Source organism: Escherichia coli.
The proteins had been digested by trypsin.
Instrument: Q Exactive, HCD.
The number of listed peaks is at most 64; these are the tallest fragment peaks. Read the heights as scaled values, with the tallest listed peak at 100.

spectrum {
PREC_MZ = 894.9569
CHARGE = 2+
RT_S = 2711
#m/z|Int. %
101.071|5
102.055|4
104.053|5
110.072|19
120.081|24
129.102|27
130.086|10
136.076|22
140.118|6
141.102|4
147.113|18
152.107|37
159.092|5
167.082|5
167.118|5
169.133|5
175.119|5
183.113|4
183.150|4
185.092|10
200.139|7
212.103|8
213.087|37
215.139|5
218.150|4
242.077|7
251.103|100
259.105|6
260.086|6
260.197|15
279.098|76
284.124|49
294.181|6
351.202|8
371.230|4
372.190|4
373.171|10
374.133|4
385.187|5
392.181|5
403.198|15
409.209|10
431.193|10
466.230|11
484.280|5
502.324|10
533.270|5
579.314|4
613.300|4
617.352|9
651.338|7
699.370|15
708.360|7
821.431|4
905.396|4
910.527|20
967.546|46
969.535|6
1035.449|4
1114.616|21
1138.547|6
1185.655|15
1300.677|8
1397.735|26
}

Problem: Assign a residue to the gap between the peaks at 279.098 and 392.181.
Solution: The spacing comes out at 113.083. That corresponds to leucine or isoleucine (L/I), residue mass 113.084.

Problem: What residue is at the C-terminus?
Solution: Residue: lysine (K).

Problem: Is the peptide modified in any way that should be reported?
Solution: Yes, report crotonylation on K10.

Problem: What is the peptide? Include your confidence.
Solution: DYLPDAFGPK(+68.03)DLEIK - 0.99

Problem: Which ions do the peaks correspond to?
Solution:
y1 147.113
y2 260.197
y4 502.324
y5 617.352
y7 910.527
y8 967.546
y8++ 484.280
y9 1114.616
y10 1185.655
y11 1300.677
y12 1397.735
y12++ 699.370
b2 279.098
b3 392.181
y1-H2O 129.102
y1-NH3 130.086
y3-H2O 371.230
a2 251.103
PD-CO internal 185.092
PD internal 213.087
PDA internal 284.124
PK(+68.03) internal 294.181
GPK(+68.03) internal 351.202
PK(+68.03)D internal 409.209
PDAF internal 431.193
GPK(+68.03)D internal 466.230
PK(+68.03)DLE internal 651.338
imm E 102.055
imm F 120.081
imm Y 136.076

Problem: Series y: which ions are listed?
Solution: y1, y2, y4, y5, y7, y8, y9, y10, y11 and y12.

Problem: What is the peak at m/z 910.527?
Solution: m/z 910.527 is assigned as y7, that is, the last 7 residues (PKDLEIK), charge 1+.